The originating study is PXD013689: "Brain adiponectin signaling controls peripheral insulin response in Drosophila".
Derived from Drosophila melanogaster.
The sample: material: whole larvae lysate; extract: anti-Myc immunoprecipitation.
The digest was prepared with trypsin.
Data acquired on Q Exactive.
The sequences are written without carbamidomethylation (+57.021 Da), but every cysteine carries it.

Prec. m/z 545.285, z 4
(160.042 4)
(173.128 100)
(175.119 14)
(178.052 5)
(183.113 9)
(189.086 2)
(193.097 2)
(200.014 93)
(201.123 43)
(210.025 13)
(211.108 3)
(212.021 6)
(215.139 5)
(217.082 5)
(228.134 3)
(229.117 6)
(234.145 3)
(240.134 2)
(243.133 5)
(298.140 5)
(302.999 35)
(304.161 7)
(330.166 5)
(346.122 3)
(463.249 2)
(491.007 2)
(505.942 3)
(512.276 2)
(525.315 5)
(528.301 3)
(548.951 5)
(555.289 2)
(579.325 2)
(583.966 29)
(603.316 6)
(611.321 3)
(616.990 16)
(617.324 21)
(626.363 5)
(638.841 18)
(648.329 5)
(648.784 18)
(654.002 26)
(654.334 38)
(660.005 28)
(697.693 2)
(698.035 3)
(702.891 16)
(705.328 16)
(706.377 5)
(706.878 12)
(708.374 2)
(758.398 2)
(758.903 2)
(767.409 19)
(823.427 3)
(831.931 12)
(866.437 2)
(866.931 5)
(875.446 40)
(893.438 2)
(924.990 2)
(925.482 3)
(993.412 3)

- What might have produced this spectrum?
  1) SLEVSEEKANQRVEEFKR [0.99]

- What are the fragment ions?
  173.128 [a2] | 175.119 [y1] | 183.113 [b2-H2O] | 189.086 [int(SE-CO)] | 201.123 [b2] | 211.108 [int(EV-H2O)] | 215.139 [int(LE-CO)] | 217.082 [int(SE)] | 229.117 [int(EV)] | 243.133 [int(LE)] | 330.166 [b3] | 346.122 [int(SEE)] | 579.325 [y4] | 583.966 [y14+++] | 616.990 [y15+++] | 617.324 [y15+++ 13C] | 638.841 [y10++] | 660.005 [y16+++] | 697.693 [y17+++] | 702.891 [y11++] | 708.374 [y5] | 758.398 [y12-H2O++] | 758.903 [y12-NH3++] | 767.409 [y12++] | 831.931 [y13++] | 866.437 [y14-H2O++] | 866.931 [y14-NH3++] | 875.446 [y14++]

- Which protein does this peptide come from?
  Tropomyosin-2 (Tm2, P09491), residues 206 to 223.